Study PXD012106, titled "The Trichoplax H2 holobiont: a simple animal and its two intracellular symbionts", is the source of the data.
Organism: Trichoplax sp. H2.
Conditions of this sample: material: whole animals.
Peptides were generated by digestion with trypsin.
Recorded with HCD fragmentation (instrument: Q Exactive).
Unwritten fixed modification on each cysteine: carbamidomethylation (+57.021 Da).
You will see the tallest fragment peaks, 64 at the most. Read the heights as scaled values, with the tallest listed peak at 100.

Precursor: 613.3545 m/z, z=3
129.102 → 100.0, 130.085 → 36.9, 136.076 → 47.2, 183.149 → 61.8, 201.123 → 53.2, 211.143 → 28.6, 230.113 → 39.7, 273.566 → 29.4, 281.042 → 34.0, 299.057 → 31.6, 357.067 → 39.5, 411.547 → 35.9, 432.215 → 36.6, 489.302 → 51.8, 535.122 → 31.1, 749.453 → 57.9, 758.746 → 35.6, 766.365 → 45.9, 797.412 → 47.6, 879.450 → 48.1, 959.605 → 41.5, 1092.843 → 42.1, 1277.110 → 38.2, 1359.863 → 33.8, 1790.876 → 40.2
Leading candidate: DGTIEHLLPLFLTQLK
Conf.: 0.90
Modifications: none | Molecular formula: C86H140N20O24 | Monoisotopic mass: 1837.0349 Da | Precursor mass error: +3.7 ppm | Protein match: Phosphatase PP2A regulatory subunit A/Splicing factor 3B subunit 1-like HEAT repeat domain-containing protein (TRIADDRAFT_35913, B3RW79) | Location: 359-374 | Measured neutral mass: 1837.042 Da | Order not fixed by the main ion series: D1-L7, P9-L10, F11-L12, T13-K16
Fragment assignments:
  129.10 y1-H2O
  749.45 y6
  489.30 y4
  879.45 b8
  766.37 b7
  959.61 y8
  130.09 y1-NH3